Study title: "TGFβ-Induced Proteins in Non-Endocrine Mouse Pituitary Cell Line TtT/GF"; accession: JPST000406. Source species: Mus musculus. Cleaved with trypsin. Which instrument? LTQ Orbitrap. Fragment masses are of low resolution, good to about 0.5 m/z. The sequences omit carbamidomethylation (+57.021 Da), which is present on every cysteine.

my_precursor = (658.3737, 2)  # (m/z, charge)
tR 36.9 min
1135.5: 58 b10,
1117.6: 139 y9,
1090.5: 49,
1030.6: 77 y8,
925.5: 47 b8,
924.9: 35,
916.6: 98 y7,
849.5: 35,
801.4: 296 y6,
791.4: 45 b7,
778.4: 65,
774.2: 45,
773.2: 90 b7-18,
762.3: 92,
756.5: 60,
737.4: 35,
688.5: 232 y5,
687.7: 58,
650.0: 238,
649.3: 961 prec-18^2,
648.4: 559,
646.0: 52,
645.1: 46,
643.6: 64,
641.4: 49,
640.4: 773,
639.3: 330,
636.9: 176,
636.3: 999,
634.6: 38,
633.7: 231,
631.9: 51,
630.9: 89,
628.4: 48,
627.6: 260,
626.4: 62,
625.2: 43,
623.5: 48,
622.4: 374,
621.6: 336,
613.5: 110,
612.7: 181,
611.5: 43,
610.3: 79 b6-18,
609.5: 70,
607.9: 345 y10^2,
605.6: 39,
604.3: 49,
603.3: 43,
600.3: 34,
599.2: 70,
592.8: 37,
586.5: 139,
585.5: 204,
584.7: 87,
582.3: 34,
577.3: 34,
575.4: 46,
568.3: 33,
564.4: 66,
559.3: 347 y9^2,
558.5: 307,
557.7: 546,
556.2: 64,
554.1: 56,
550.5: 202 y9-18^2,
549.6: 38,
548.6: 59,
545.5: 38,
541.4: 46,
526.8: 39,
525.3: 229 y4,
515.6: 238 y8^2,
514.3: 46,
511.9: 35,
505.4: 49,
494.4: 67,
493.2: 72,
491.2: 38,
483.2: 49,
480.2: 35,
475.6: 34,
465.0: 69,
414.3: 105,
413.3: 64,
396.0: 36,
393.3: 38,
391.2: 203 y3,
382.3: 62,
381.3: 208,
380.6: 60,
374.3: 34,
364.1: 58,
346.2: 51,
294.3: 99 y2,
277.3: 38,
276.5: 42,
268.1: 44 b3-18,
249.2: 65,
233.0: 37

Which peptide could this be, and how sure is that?
TPSNDLYK(+6.02)PLR(+6.02) (99%)

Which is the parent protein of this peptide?
Programmed cell death 6-interacting protein (Pdcd6ip, Q9WU78), residues 479 to 489.